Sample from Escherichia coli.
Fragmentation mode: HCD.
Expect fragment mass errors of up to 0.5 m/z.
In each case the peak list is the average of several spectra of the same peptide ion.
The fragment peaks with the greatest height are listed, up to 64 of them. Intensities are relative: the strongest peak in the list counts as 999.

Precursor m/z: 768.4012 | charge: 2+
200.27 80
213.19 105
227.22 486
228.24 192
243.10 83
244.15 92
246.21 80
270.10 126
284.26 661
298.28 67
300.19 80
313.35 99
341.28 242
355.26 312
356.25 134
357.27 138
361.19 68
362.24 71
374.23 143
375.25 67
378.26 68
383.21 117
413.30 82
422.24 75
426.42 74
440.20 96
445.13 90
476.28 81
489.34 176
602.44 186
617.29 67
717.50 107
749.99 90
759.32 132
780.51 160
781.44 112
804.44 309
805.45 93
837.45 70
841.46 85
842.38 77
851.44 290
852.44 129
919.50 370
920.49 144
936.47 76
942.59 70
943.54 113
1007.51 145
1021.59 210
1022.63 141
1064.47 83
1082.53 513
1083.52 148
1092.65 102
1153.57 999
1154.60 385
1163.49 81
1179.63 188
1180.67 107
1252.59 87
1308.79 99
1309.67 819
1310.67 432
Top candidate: IIGVAYDSDIDQVK
Probability: 0.99
Modifications: none | Calculated mass: 1534.7879 Da | Explained intensity: 61% | Backbone bonds with an ion: 11 of 13 | Organism: Escherichia coli
Assignments:
227.22 b2+
246.21 y2+
284.26 b3+
355.26 a4+
357.27 y3-NH3+
374.23 y3+
383.21 b4+
426.42 a5+
489.34 y4+
602.44 y5+
617.29 b6+
717.50 y6+
759.32 prec-H2O++
804.44 y7+
805.45 y7+ iso1
919.50 y8+
920.49 y8+ iso1
1082.53 y9+
1083.52 y9+ iso1
1153.57 y10+
1154.60 y10+ iso1
1252.59 y11+
1309.67 y12+
1310.67 y12+ iso1